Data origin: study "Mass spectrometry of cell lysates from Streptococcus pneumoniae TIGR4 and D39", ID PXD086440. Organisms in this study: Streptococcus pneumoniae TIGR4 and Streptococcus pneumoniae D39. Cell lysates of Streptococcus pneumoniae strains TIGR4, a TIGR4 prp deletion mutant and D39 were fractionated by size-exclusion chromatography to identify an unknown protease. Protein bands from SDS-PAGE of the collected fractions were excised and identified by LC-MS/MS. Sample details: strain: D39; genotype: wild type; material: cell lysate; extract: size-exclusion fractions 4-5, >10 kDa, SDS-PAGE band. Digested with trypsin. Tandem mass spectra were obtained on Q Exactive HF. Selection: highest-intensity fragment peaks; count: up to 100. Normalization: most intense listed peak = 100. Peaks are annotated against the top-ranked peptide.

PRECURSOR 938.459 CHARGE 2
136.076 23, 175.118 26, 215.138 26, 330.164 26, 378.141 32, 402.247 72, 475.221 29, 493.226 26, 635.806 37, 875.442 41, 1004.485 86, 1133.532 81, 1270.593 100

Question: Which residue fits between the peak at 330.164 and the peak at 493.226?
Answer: Here the gap is 163.062, a match for tyrosine (Y) with its residue mass of 163.063.

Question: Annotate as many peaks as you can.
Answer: 1270.59 -> y11; 1004.49 -> y9; 1133.53 -> y10; 402.25 -> y3; 875.44 -> y8; 635.81 -> y11^2+; 475.22 -> b4-18; 493.23 -> b4; 175.12 -> y1; 330.16 -> b3; 215.14 -> a2; 136.08 -> imm Y

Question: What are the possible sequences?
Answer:
1) ELSYLHEEGVTTDNLR	99%

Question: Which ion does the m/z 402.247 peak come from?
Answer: The peak at m/z 402.247 comes from y3, that is, the last 3 residues (NLR), charge 1+.

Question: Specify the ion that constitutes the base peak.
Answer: The ion at m/z 1270.593 is y11, corresponding to the last 11 residues (HEEGVTTDNLR), charge 1+.

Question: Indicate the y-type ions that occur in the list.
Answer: y1, y3, y8, y9, y10 and y11.

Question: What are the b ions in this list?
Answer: b3 and b4.